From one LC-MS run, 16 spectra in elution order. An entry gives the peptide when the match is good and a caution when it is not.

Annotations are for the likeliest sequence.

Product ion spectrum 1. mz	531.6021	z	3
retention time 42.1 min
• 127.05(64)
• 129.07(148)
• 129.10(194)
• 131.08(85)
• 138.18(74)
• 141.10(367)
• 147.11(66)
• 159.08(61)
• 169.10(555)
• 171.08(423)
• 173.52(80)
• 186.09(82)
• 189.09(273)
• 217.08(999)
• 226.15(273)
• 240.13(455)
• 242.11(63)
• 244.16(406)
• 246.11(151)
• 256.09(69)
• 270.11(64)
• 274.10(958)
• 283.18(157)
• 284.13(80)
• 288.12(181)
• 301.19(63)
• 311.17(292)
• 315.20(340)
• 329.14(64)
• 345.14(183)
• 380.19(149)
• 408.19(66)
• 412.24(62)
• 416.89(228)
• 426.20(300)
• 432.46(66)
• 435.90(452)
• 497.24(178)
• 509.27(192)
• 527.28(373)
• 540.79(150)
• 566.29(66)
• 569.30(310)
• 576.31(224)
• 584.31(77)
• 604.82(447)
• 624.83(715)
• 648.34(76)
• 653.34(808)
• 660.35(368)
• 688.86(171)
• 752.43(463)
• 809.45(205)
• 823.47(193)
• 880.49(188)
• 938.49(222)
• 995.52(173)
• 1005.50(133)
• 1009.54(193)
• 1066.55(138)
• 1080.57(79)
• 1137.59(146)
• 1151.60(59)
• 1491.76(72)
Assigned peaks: 147.11 y(1) | 244.16 y(2) | 315.20 y(3) | 527.28 y(5) | 752.43 y(7) | 823.47 y(8) | 412.24 y(8)^2 | 938.49 y(9) | 1009.54 y(10) | 1080.57 y(11) | 540.79 y(11)^2 | 1151.60 y(12) | 576.31 y(12)^2 | 624.83 y(13)^2 | 416.89 y(13)^3 | 660.35 y(14)^2 | 159.08 b(1) | 274.10 b(2) | 345.14 b(3) | 129.10 y(1)-H2O | 226.15 y(2)-H2O | 509.27 y(5)-H2O | 256.09 b(2)-H2O | 131.08 a(1) | 246.11 a(2) | 240.13 int. APA | 284.13 int. DAP | 311.17 int. APAA | 329.14 int. AAAD | 426.20 int. PAAAD | 497.24 int. PAAADA
Assignment: [Carbamidomethyl]-TDAPAAADAPKPDAPK [60%]; alternatively TD[Carbamidomethyl]APAAADAPKPDAPK [10%]

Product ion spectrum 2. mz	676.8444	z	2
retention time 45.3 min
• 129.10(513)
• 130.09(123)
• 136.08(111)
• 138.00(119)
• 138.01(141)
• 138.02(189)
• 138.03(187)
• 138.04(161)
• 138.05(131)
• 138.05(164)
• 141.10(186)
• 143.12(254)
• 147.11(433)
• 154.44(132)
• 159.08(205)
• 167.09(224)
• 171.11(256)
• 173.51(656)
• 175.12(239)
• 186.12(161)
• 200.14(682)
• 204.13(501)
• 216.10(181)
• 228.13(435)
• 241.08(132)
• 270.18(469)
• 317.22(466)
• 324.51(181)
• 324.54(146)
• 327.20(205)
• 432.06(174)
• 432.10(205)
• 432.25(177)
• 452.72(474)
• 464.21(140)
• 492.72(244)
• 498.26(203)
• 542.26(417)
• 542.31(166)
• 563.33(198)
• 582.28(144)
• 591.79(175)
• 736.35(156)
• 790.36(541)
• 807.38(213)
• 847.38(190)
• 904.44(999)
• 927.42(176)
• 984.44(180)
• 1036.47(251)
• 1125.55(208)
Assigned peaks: no ion series assigned
Assignment: unidentified

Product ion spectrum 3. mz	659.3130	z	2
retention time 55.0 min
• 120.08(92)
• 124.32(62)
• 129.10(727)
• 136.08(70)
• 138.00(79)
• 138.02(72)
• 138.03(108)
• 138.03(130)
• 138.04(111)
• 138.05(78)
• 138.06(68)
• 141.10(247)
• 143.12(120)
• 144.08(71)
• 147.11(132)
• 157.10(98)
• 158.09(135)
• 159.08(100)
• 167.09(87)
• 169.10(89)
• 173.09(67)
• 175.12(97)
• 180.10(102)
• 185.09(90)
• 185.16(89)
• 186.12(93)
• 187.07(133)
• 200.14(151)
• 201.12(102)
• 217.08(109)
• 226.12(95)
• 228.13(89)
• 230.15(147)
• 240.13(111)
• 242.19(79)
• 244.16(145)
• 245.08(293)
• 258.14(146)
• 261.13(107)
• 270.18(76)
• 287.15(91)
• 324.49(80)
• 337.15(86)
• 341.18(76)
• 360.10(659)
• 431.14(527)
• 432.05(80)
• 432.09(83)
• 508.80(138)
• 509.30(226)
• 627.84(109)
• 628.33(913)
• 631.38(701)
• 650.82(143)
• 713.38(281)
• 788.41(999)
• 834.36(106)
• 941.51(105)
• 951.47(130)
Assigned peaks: 147.11 y(1) | 788.41 y(8) | 245.08 b(2) | 360.10 b(3) | 431.14 b(4) | 129.10 y(1)-H2O | 217.08 a(2) | 341.18 int. VPSG
Assignment: DEDAVPSGVDVSK [75%]

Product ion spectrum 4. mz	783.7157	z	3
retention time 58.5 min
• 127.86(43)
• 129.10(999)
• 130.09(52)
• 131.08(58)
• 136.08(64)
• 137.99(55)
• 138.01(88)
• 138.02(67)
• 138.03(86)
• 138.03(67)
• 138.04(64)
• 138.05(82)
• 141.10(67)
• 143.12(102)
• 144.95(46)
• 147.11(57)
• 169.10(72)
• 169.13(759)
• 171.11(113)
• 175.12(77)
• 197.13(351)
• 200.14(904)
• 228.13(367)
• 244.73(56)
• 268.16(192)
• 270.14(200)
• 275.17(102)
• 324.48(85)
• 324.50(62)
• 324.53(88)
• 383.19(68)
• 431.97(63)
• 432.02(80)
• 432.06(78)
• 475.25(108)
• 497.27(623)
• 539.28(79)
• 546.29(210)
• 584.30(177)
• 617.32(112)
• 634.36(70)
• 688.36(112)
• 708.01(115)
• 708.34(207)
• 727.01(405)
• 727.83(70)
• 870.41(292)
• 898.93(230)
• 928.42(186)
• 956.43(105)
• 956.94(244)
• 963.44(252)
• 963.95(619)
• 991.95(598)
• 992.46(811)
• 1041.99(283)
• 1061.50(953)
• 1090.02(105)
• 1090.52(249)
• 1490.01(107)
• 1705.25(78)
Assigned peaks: 147.11 y(1) | 275.17 y(3) | 475.25 y(5) | 546.29 y(6) | 617.32 y(7) | 688.36 y(8) | 727.83 y(16)^2 | 870.41 y(18)^2 | 956.43 y(19)^2 | 991.95 y(20)^2 | 1090.02 y(22)^2 | 727.01 y(22)^3 | 171.11 b(2) | 268.16 b(3) | 129.10 y(1)-H2O | 130.09 y(1)-NH3 | 200.14 y(2)-H2O | 143.12 a(2) | 992.46 y(20)^2 M+1 | 1090.52 y(22)^2 M+1
Assignment: VAPVAD[Carbamidomethyl]ERPPAADADEAAAAEGAK [25%]; alternatively [Carbamidomethyl]-VAPVADERPPAADADEAAAAEGAK [15%]; alternatively VAPVADE[Carbamidomethyl]RPPAADADEAAAAEGAK [10%]; alternatively VAPVADERPPAADADE[Carbamidomethyl]AAAAEGAK [5%]

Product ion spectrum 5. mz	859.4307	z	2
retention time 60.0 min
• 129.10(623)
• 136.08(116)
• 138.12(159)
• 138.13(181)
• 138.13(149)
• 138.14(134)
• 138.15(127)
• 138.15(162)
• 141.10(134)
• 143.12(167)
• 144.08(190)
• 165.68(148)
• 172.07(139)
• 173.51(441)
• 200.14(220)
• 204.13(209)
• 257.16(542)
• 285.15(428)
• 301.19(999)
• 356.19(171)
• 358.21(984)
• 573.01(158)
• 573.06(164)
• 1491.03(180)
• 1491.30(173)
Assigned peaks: 204.13 y(2) | 301.19 y(3) | 172.07 b(1) | 285.15 b(2) | 356.19 b(3) | 129.10 y(1)-H2O | 144.08 a(1) | 257.16 a(2)
Assignment: [Carbamidomethyl]-NLAGSGISM[Oxidation]GNAASIPGK [40%]

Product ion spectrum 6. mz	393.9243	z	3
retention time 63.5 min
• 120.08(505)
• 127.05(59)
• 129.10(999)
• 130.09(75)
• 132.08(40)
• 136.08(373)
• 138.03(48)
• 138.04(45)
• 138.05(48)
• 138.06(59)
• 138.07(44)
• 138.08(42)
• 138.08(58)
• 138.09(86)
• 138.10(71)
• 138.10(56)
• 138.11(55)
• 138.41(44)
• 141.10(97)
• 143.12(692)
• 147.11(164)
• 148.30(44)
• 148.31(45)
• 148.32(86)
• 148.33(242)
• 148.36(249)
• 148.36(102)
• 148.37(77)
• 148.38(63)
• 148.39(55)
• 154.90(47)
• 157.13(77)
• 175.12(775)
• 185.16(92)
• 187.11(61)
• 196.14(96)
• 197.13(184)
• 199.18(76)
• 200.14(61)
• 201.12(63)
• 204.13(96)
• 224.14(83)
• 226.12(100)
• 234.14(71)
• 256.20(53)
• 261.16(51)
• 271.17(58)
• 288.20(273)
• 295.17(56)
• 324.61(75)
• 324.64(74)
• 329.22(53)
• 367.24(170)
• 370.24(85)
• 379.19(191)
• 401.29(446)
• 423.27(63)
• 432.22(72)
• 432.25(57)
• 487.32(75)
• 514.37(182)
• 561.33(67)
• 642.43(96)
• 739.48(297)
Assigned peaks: 175.12 y(1) | 288.20 y(2) | 401.29 y(3) | 514.37 y(4) | 642.43 y(6) | 739.48 y(7) | 370.24 y(7)^2 | 271.17 y(2)-NH3 | 224.14 b(2)-H2O | 295.17 b(3)-H2O | 423.27 b(4)-H2O | 261.16 b(5)-NH3^2 | 226.12 int. PGA
Assignment: QLAKPGAIIIR [99%]
Modifications: none; Molecular formula: C54H98N16O13; Cleavages seen: 6 of 10; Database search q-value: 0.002; Peptide ends: one end was not made by the enzyme

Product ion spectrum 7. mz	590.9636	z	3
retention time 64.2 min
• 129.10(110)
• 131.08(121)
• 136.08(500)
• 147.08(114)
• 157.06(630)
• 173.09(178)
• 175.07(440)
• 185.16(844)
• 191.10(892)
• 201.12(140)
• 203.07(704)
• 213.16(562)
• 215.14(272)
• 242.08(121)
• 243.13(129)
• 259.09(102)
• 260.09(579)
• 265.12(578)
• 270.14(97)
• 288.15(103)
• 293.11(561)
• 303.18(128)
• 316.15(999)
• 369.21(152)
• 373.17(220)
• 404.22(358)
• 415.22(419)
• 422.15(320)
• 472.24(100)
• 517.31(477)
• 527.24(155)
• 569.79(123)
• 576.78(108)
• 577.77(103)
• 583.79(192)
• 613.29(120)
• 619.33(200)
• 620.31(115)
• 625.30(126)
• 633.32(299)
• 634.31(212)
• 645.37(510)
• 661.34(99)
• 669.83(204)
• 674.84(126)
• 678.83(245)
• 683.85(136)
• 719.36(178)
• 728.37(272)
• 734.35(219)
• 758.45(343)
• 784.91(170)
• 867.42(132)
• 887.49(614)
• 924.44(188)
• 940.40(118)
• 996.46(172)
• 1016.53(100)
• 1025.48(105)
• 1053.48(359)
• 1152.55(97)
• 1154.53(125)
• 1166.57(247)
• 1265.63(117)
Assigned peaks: 191.10 y(2) | 678.83 y(11)^2 | 728.37 y(12)^2 | 784.91 y(13)^2 | 203.07 b(2) | 316.15 b(3) | 415.22 b(4) | 669.83 b(11)^2 | 734.35 b(12)^2 | 173.09 y(2)-H2O | 996.46 y(8)-NH3 | 613.29 y(10)-H2O^2 | 719.36 y(12)-H2O^2 | 175.07 a(2) | 288.15 a(3)
Assignment: SDIVIETH[Carbamidomethyl]KEEELTA [15%]; alternatively SDIVIETHKE[Carbamidomethyl]EELTA [5%]; alternatively SDIVIETHKEE[Carbamidomethyl]ELTA [5%]; alternatively SDIVIE[Carbamidomethyl]THKEEELTA [5%]

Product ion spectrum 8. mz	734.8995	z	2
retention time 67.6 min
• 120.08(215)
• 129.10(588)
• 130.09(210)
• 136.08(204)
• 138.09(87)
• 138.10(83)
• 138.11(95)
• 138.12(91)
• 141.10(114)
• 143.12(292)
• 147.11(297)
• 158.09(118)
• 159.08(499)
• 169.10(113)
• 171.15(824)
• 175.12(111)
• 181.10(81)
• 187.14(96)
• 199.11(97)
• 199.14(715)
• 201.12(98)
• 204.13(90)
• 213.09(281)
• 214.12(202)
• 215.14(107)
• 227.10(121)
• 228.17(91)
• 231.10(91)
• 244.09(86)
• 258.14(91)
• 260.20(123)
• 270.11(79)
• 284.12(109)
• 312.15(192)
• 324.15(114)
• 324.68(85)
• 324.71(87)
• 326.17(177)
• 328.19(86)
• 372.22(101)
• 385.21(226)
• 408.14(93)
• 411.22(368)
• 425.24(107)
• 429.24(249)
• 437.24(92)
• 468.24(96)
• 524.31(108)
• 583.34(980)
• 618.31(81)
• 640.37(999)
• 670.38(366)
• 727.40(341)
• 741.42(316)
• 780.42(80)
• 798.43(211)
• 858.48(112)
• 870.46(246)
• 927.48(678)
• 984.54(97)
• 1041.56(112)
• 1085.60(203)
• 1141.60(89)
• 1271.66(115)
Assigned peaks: 147.11 y(1) | 260.20 y(2) | 640.37 y(5) | 727.40 y(6) | 798.43 y(7) | 927.48 y(8) | 1141.60 y(10) | 199.14 b(2) | 328.19 b(3) | 429.24 b(4) | 129.10 y(1)-H2O | 130.09 y(1)-NH3 | 780.42 y(7)-H2O | 411.22 b(4)-H2O | 524.31 b(5)-H2O | 171.15 a(2)
Assignment: VVETIEASPPE[Carbamidomethyl]IK [60%]; alternatively VVETIE[Carbamidomethyl]ASPPEIK [10%]

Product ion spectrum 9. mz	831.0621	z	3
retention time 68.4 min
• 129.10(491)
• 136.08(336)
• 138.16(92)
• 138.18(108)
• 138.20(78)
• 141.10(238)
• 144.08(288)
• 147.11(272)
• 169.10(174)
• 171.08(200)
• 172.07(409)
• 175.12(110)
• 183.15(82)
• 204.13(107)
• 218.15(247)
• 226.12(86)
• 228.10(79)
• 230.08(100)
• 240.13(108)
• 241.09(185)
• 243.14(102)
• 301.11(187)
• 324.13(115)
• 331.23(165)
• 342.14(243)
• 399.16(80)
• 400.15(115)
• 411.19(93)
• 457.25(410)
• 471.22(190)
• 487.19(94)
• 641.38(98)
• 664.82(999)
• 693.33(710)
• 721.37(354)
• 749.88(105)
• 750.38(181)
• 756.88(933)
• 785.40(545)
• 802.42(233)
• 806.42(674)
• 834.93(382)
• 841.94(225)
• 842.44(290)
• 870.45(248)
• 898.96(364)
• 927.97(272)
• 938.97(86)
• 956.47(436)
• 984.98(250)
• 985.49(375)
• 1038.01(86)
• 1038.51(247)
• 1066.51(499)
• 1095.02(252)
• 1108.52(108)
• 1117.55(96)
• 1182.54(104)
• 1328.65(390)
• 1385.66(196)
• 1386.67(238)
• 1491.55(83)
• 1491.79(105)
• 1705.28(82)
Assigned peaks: 147.11 y(1) | 218.15 y(2) | 331.23 y(3) | 1328.65 y(13) | 664.82 y(13)^2 | 721.37 y(14)^2 | 756.88 y(15)^2 | 806.42 y(16)^2 | 841.94 y(17)^2 | 898.96 y(18)^2 | 956.47 y(19)^2 | 1038.01 y(20)^2 | 1066.51 y(21)^2 | 172.07 b(2) | 129.10 y(1)-H2O | 1108.52 y(22)-NH3^2 | 241.09 b(3)-H2O | 342.14 b(4)-H2O | 399.16 b(5)-H2O | 144.08 a(2) | 141.10 int. PA-CO | 169.10 int. PA | 226.12 int. PAG | 230.08 int. DN | 301.11 int. DNA | 136.08 immonium Y | 842.44 y(17)^2 M+1
Assignment: [Carbamidomethyl]-GGSTGYDNAVALPAGGRGDEEELAK [70%]

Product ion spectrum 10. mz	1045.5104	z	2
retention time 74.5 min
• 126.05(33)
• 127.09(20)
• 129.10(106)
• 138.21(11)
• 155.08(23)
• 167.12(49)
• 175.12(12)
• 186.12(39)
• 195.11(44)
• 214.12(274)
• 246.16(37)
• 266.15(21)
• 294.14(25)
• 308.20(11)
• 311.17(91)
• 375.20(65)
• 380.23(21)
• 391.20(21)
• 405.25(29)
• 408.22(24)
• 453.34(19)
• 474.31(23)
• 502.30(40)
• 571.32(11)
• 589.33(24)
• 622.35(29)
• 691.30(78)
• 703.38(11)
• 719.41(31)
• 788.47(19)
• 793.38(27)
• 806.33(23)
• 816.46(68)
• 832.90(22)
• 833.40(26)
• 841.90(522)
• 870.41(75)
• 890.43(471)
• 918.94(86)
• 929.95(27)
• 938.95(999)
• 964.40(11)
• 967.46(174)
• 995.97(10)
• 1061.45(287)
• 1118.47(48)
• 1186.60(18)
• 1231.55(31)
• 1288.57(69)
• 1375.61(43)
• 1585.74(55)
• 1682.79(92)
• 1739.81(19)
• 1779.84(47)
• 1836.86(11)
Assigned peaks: 175.12 y(1) | 246.16 y(2) | 375.20 y(3) | 691.30 y(6) | 806.33 y(7) | 964.40 y(9) | 1061.45 y(10) | 1231.55 y(12) | 1288.57 y(13) | 1375.61 y(14) | 1585.74 y(16) | 793.38 y(16)^2 | 1682.79 y(17) | 841.90 y(17)^2 | 1779.84 y(18) | 890.43 y(18)^2 | 938.95 y(19)^2 | 967.46 y(20)^2 | 214.12 b(2) | 311.17 b(3) | 408.22 b(4) | 832.90 y(17)-H2O^2 | 929.95 y(19)-H2O^2 | 129.10 a(1) | 186.12 a(2) | 380.23 a(4) | 127.09 int. GP-CO | 155.08 int. GP | 167.12 int. PP-CO | 195.11 int. PP | 308.20 int. PPL | 405.25 int. PPPL | 502.30 int. PPPPL | 589.33 int. PPPPLS | 833.40 y(17)-H2O^2 M+1
Assignment: [Carbamidomethyl]-VGPPPPLSGGLPGTDNSDEAR [70%]

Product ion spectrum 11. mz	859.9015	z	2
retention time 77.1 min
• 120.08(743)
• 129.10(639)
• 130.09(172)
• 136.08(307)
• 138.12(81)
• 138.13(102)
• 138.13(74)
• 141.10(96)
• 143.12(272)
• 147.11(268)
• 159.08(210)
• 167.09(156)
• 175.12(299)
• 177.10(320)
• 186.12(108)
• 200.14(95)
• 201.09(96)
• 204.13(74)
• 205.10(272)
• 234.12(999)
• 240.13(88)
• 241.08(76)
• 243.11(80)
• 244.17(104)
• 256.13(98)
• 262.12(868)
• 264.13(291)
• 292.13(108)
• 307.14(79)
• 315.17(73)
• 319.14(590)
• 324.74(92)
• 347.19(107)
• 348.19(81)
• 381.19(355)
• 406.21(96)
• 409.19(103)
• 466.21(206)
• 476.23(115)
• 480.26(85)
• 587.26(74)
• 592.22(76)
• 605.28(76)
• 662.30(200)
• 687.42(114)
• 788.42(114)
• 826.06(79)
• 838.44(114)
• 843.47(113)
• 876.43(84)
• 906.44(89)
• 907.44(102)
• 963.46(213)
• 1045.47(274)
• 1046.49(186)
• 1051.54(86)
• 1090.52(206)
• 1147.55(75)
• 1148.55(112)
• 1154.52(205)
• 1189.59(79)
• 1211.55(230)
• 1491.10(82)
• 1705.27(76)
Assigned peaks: 147.11 y(1) | 347.19 y(3) | 476.23 y(4) | 605.28 y(5) | 906.44 y(8) | 1154.52 y(10) | 262.12 b(2) | 319.14 b(3) | 466.21 b(4) | 129.10 y(1)-H2O | 130.09 y(1)-NH3 | 587.26 y(5)-H2O | 1090.52 y(10)-CH4SO | 1189.59 y(11)-CH4SO | 234.12 a(2) | 348.19 int. FVT | 120.08 immonium F | 907.44 y(8) M+1
Assignment: [Carbamidomethyl]-GFGFVTM[Oxidation]STIEEAEK [65%]; alternatively GFGFVTM[Oxidation]STIE[Carbamidomethyl]EAEK [5%]

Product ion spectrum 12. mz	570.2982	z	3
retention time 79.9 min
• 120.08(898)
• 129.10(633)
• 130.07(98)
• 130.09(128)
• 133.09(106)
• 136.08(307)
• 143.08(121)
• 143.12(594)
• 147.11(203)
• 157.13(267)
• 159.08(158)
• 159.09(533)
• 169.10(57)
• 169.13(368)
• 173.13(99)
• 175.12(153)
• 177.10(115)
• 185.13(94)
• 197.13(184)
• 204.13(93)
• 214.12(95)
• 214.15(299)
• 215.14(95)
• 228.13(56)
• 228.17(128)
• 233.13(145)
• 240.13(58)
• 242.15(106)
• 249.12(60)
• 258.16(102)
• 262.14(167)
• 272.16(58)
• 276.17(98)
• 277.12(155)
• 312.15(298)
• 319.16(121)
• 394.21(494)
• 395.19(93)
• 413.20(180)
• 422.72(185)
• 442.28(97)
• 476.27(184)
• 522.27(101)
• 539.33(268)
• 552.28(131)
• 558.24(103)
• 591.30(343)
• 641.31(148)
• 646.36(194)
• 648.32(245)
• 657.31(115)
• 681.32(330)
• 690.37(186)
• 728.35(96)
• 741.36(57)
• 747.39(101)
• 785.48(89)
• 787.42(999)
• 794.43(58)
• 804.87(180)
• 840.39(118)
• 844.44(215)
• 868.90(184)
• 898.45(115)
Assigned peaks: 147.11 y(1) | 262.14 y(2) | 476.27 y(4) | 591.30 y(5) | 690.37 y(6) | 787.42 y(7) | 394.21 y(7)^2 | 242.15 b(2) | 646.36 b(5) | 129.10 y(1)-H2O | 130.09 y(1)-NH3 | 898.45 y(8)-H2O | 214.15 a(2) | 312.15 int. PVD | 413.20 int. PVDT | 552.28 int. KFEF | 641.31 int. PVDTID | 120.08 immonium F
Assignment: [Carbamidomethyl]-AIKFEFEPVDTIDK [55%]; alternatively AIKFE[Carbamidomethyl]FEPVDTIDK [15%]

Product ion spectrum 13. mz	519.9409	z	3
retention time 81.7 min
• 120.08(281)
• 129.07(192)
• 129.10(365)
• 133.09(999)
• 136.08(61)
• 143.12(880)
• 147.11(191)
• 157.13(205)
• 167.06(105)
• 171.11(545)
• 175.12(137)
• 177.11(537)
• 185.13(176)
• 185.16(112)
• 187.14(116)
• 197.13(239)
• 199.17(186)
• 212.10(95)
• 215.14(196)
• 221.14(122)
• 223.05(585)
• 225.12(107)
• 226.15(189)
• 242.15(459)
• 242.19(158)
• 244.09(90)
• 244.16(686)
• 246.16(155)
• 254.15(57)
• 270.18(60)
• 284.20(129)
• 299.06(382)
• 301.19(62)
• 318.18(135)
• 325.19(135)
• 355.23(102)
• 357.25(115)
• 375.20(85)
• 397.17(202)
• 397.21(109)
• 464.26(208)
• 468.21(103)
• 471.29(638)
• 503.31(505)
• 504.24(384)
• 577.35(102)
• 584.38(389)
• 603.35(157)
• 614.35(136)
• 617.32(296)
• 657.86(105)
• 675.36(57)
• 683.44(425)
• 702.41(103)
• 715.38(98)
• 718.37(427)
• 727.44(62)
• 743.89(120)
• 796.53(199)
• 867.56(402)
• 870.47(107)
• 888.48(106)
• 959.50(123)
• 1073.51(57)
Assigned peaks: 147.11 y(1) | 244.16 y(2) | 357.25 y(3) | 657.86 y(11)^2 | 715.38 y(12)^2 | 743.89 y(13)^2 | 129.07 b(2) | 244.09 b(3) | 129.10 y(1)-H2O | 226.15 y(2)-H2O | 120.08 immonium F
Assignment: AGDGAFH[Carbamidomethyl]FIVEIPK [25%]; alternatively AGDGAFHFIVE[Carbamidomethyl]IPK [10%]

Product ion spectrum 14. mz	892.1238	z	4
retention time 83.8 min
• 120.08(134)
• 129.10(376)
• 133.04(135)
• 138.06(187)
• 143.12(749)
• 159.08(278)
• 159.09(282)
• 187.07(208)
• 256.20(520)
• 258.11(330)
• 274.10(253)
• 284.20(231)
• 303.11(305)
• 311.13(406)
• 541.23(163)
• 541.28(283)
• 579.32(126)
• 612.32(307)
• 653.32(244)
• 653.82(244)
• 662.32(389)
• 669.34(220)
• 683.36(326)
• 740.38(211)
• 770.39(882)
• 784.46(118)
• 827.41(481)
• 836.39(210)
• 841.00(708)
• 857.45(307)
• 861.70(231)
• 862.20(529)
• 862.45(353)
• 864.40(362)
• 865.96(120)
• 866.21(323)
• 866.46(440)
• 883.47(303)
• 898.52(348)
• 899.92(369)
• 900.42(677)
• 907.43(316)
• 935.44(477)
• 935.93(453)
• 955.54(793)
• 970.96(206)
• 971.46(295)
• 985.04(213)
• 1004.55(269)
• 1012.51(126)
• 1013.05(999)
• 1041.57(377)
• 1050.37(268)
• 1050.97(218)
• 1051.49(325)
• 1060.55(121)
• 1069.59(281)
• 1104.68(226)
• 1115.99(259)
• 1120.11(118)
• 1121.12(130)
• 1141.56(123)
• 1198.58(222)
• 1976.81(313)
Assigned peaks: 541.28 y(5) | 612.32 y(6) | 683.36 y(7) | 770.39 y(8) | 883.47 y(9) | 1012.51 y(10) | 1141.56 y(11) | 864.40 y(15)^2 | 899.92 y(16)^2 | 935.44 y(17)^2 | 970.96 y(18)^2 | 1050.97 y(19)^2 | 1050.37 b(9) | 311.13 b(3)-H2O | 541.23 b(5)-H2O | 258.11 int. DAA | 274.10 int. SGE | 303.11 int. C[Carbamidomethyl]AA | 133.04 immonium C(cam) | 159.09 immonium W | 900.42 y(16)^2 M+1 | 971.46 y(18)^2 M+1
Assignment: EAQETC[Carbamidomethyl]SEDAASGEC[Carbamidomethyl]AAAWDE[Carbamidomethyl]VEELSAAASHAR [15%]; alternatively EAQETC[Carbamidomethyl]SEDAASGEC[Carbamidomethyl]AAAWD[Carbamidomethyl]EVEELSAAASHAR [15%]; alternatively EAQETC[Carbamidomethyl]SEDAASGEC[Carbamidomethyl]AAAWDEVE[Carbamidomethyl]ELSAAASHAR [10%]

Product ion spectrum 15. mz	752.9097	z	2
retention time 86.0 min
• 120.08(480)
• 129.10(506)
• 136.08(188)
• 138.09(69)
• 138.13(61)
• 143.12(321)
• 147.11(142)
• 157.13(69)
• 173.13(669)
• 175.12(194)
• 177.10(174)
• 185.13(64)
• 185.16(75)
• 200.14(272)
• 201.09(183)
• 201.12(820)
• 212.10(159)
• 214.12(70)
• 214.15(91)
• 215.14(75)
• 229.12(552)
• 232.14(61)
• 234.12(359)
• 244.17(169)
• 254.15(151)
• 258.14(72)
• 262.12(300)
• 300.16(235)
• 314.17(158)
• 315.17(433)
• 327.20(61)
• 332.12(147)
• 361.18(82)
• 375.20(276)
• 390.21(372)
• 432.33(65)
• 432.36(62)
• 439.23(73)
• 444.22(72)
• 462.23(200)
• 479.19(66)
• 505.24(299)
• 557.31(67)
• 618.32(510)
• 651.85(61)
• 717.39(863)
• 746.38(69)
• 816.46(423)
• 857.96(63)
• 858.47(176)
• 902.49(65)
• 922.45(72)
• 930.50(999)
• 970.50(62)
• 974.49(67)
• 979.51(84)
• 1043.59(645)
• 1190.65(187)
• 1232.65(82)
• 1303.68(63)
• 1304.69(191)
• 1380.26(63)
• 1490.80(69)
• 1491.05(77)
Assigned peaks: 175.12 y(1) | 390.21 y(3) | 505.24 y(4) | 618.32 y(5) | 717.39 y(6) | 816.46 y(7) | 930.50 y(8) | 1043.59 y(9) | 1190.65 y(10) | 1304.69 y(11) | 201.12 b(2) | 315.17 b(3) | 462.23 b(4) | 444.22 b(4)-H2O | 557.31 b(5)-H2O | 173.13 a(2) | 214.12 int. VN | 229.12 int. ID | 234.12 int. NF-CO | 262.12 int. NF | 327.20 int. LNV | 361.18 int. VNF | 375.20 int. NFL | 120.08 immonium F
Assignment: TVNFLNVVIDNTR [99%]
Modifications: none; Molecular formula: C66H109N19O21; Cleavages seen: 10 of 12; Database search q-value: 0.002; Peptide ends: one end was not made by the enzyme

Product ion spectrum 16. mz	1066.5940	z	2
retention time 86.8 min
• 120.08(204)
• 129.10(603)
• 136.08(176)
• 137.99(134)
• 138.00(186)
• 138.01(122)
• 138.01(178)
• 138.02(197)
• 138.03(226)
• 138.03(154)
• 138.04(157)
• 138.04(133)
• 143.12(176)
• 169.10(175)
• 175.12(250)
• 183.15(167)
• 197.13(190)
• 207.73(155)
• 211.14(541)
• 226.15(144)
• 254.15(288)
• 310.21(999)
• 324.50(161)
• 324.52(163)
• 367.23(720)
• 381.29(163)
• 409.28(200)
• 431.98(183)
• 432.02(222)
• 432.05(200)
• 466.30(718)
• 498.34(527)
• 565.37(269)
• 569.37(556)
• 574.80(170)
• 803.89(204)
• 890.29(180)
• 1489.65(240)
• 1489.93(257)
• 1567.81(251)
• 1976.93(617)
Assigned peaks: 175.12 y(1) | 498.34 y(4) | 569.37 y(5) | 1567.81 y(14) | 254.15 b(2) | 367.23 b(3) | 466.30 b(4) | 565.37 b(5) | 129.10 a(1) | 226.15 a(2) | 169.10 int. AP | 183.15 int. PI-CO | 211.14 int. PI | 310.21 int. PIV | 409.28 int. PIVV | 120.08 immonium F | 136.08 immonium Y
Assignment: [Carbamidomethyl]-VPIVVTGNDFSTLYAPLIR [40%]

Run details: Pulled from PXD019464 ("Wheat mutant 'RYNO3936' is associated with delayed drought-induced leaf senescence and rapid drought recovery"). The sample was taken from Triticum aestivum. Leaf TCA/acetone protein extraction, reduction, MMTS alkylation, trypsin digestion, C18 stage-tip cleanup, iTRAQ labelling, LC-MS/MS on Orbitrap Fusion. Sample details: material: leaf. Proteolytic enzyme: trypsin. Instrument = Orbitrap Fusion.